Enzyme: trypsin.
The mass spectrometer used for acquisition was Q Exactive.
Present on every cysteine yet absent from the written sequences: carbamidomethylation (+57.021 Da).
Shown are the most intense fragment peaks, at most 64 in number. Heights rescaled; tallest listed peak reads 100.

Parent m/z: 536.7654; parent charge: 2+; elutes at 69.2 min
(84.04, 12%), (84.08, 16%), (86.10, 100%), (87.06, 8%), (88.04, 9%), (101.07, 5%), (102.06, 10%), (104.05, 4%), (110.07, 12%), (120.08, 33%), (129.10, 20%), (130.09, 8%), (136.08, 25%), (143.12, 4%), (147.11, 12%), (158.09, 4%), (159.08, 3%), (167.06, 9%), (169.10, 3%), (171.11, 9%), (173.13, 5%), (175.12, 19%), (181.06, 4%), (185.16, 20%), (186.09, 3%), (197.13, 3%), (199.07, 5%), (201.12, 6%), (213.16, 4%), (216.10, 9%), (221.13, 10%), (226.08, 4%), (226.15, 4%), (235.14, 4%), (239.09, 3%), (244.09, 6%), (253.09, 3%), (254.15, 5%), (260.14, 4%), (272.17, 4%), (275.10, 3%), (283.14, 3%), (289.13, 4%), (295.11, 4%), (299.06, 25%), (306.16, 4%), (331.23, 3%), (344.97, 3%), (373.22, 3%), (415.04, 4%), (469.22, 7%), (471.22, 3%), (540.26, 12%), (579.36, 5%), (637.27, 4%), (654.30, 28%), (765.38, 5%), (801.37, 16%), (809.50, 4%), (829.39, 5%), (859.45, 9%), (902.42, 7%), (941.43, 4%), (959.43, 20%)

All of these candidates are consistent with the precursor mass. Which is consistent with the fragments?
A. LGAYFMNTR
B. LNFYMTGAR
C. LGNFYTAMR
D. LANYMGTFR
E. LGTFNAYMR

E, which is LGTFNAYMR. Match counts for b and y ions: 4 for A, 2 for B, 5 for C, 3 for D and 9 for E.

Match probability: 99%
Marked peaks:
- imm L/I, 86.10
- imm N, 87.06
- imm M, 104.05
- imm F, 120.08
- imm Y, 136.08
- a2, 143.12
- y1-NH3, 158.09
- int GT, 159.08
- b2, 171.11
- y1, 175.12
- int NA, 186.09
- b3-H2O, 254.15
- y2-NH3, 289.13
- int YM, 295.11
- y2, 306.16
- y3, 469.22
- y8-H2O++, 471.22
- y4, 540.26
- y5-NH3, 637.27
- y5, 654.30
- y6, 801.37
- y7, 902.42
- y8-H2O, 941.43
- y8, 959.43